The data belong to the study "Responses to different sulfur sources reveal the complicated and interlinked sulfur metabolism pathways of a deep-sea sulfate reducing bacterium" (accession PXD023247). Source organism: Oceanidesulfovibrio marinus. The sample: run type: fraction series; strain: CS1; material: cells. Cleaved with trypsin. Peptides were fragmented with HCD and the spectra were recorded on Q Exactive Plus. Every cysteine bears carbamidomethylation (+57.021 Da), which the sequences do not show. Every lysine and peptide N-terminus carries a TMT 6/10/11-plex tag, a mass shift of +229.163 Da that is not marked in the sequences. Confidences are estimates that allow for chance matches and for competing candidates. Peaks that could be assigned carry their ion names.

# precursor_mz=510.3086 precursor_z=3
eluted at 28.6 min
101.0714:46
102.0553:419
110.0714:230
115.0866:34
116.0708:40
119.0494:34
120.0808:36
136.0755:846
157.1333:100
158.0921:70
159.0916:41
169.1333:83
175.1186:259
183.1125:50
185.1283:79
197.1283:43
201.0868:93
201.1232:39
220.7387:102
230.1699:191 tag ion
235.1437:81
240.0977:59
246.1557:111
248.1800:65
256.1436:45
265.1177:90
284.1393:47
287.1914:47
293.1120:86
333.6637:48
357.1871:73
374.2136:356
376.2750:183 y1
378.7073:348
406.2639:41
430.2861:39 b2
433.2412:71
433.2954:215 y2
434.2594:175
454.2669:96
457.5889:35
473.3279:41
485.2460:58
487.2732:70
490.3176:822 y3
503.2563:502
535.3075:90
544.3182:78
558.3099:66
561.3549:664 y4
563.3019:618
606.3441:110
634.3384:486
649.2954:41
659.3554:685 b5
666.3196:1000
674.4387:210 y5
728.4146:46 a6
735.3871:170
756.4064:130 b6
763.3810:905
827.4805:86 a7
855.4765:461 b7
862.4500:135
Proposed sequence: TVGGDPVIAGGK (confidence 99%)
Precursor mass error: +0.9 ppm
Matched intensity: 30%
Bonds covered: 8 of 11
Specificity: one end was not made by the enzyme